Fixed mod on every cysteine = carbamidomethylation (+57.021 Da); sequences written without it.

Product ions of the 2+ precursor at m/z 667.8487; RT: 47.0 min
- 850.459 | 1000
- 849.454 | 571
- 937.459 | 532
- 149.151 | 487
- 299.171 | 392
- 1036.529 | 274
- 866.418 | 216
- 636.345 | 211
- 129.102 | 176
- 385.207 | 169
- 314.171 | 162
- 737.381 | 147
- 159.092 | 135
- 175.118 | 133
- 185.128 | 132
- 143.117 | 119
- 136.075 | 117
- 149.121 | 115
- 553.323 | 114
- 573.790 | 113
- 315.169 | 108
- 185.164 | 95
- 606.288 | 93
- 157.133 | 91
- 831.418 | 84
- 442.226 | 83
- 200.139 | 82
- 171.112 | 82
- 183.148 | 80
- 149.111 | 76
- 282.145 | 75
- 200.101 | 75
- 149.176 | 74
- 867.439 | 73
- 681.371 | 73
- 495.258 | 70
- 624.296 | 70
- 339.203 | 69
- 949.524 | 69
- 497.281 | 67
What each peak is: 129.102 is y1-H2O, 136.075 is Y immonium, 143.117 is a2, 171.112 is b2, 282.145 is b3-NH3, 299.171 is b3, 314.171 is int. AEI, 315.169 is y3-NH3, 495.258 is y4, 573.790 is y10-H2O^2+, 606.288 is y5-H2O, 624.296 is y5, 737.381 is y6, 866.418 is y7, 937.459 is y8, 1036.529 is y9
Proposed peptides: {"VAQVAEIT(+27.99)YGQK": "good, 90%"}
Formula: C59H95N15O20
Cleavages seen: 7 of 11
Protein: Erlin-2 (ERLIN2, O94905)
Observed mass: 1333.683 Da
Stretches of unproven order: V1-A2, Y9-K12

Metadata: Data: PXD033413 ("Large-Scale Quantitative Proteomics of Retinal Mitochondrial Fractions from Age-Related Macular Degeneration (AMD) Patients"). The origin of the sample is Homo sapiens. Sample details: material: retinal pigment epithelium, organelle-enriched fraction; clinical group: no AMD (Minnesota Grading System stage 1). Protein digestion was performed with trypsin. Spectrometer: Orbitrap Fusion Lumos.